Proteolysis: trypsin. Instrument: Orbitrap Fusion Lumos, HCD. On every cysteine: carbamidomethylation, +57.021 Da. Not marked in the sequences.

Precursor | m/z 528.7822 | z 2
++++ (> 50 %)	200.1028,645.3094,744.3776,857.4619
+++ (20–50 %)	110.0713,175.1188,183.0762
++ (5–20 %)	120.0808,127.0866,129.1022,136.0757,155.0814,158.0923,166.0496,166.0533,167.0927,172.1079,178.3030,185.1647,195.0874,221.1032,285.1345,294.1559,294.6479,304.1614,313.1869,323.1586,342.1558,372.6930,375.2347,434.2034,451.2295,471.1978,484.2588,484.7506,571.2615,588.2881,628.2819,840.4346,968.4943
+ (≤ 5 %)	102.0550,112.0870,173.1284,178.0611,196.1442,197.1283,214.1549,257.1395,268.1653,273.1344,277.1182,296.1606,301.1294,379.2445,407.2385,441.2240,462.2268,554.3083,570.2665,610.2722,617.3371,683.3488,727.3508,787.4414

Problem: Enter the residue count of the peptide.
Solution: Its length is 9 residues.

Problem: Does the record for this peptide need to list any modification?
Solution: None to report.

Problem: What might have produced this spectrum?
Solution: AQLVGHFER
Match confidence: 99%

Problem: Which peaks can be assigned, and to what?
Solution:
102.0550  imm E
110.0713  imm H
112.0870  imm R-NH3
120.0808  imm F
158.0923  y1-NH3
167.0927  internal-GH-CO
172.1079  a2
175.1188  y1
183.0762  b2-NH3
195.0874  internal-GH
200.1028  b2
257.1395  internal-HF-CO
277.1182  internal-FE
285.1345  internal-HF
294.1559  internal-VGH
294.6479  y4++
296.1606  b3-NH3
304.1614  y2
313.1869  b3
323.1586  y5++
342.1558  internal-GHF
372.6930  y6++
407.2385  internal-LVGH
434.2034  y3-NH3
441.2240  internal-VGHF
451.2295  y3
471.1978  internal-GHFE
484.2588  y8-H2O++
484.7506  y8-NH3++
571.2615  y4-NH3
588.2881  y4
628.2819  y5-NH3
645.3094  y5
727.3508  y6-NH3
744.3776  y6
840.4346  y7-NH3
857.4619  y7
968.4943  y8-NH3

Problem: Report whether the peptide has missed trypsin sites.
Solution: None.

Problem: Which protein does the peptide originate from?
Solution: Uncharacterized protein (D2DT20), residues 100 to 108.